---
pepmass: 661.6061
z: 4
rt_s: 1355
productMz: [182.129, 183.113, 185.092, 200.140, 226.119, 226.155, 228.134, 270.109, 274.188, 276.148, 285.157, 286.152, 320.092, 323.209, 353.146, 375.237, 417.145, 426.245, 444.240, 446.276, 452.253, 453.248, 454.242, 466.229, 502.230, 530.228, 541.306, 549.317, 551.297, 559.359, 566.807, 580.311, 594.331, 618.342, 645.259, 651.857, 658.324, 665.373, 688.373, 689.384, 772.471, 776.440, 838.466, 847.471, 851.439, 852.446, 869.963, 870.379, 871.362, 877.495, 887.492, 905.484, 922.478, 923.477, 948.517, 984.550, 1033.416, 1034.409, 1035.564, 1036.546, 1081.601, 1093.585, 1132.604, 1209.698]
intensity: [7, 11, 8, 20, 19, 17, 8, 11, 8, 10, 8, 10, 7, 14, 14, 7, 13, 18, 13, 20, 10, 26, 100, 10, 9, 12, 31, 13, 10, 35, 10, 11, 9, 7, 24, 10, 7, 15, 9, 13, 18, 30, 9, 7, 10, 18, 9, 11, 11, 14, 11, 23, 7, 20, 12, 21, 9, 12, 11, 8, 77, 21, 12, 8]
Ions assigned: 454.242 b4 | 1081.601 y10 | 559.359 y5 | 541.306 y10++ | 776.440 b7 | 453.248 b8++ | 905.484 b8 | 984.550 y9 | 446.276 y4 | 772.471 y7 | 426.245 a4 | 226.155 int. PK | 323.209 int. PPK | 877.495 a8 | 417.145 int. PGDM(ox) | 444.240 b8-H2O++ | 530.228 int. PGDM(ox)I | 270.109 int. PGD | 887.492 y8 | 580.311 y16+++ | 452.253 int. PPKE | 276.148 b5++ | 551.297 b5 | 286.152 b2 | 869.963 y16++ | 1209.698 y11 | 375.237 y3 | 658.324 int. PGDM(ox)IK | 320.092 int. GDM(ox)
Possible peptides:
#1 REPAPPKEPGDM(ox)IKPPDNVLASLR: 99%
Chemical formula: C115H191N33O36S; Calculated mass: 2642.3850 Da; Error: +3.9 ppm; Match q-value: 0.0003; Source protein: Putative periplasmic serine endoprotease DegP-like (htrA, A0A0K2GGK4); Residues: 393-416; Protein's organism: Nitrospira moscoviensis

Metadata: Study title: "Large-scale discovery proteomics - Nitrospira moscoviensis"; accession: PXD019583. Taxonomy: Nitrospira moscoviensis. Conditions of this sample: strain: M-1; genome: NZ_CP011801.1; material: cells; medium: NOB mineral salts medium with nitrite; setting: membrane bioreactor, steady state; extract: membrane protein fraction (DDM solubilised). Enzymatic digestion was performed using trypsin. Spectrometer: Q Exactive.